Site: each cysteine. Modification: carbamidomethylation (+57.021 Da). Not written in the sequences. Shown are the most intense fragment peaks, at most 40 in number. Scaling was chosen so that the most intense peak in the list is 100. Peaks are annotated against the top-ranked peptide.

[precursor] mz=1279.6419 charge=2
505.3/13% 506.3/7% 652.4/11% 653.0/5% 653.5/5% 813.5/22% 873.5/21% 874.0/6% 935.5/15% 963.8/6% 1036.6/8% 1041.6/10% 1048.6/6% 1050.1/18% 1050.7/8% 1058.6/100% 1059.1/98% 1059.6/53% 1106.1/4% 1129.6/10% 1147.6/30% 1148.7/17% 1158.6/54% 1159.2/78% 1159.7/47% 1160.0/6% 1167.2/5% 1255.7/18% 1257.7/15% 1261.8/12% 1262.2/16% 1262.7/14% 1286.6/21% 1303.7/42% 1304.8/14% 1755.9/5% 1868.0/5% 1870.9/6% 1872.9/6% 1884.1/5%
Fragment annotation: {"1058.6": "y20 2+", "1158.6": "y22 2+", "1303.7": "y12", "1147.6": "y11", "813.5": "b8", "873.5": "y16 2+", "1286.6": "y12-NH3", "1255.7": "b12", "1148.7": "y11 iso1", "935.5": "y9", "1304.8": "y12 iso1", "505.3": "y5", "652.4": "y12 2+", "1129.6": "y11-H2O", "1048.6": "y10", "1868.0": "b17"}
Proposed sequence: IEAEPGSELTLDRVLMLGEGSDAR [probable, 90%]
Monoisotopic mass: 2557.2694 Da | Matched intensity: 47% | Cleavages seen: 9 of 23 | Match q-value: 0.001 | From protein: Large ribosomal subunit protein bL21 (rplU, A0A1S6GPC9) | Organism: Acidithiobacillus caldus

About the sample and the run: The specimen is from Acidithiobacillus caldus. Experimental condition: material: planktonic cells. The digesting enzyme was trypsin. Spectra from LTQ Orbitrap Elite. Fragment m/z values are accurate only to about 0.5.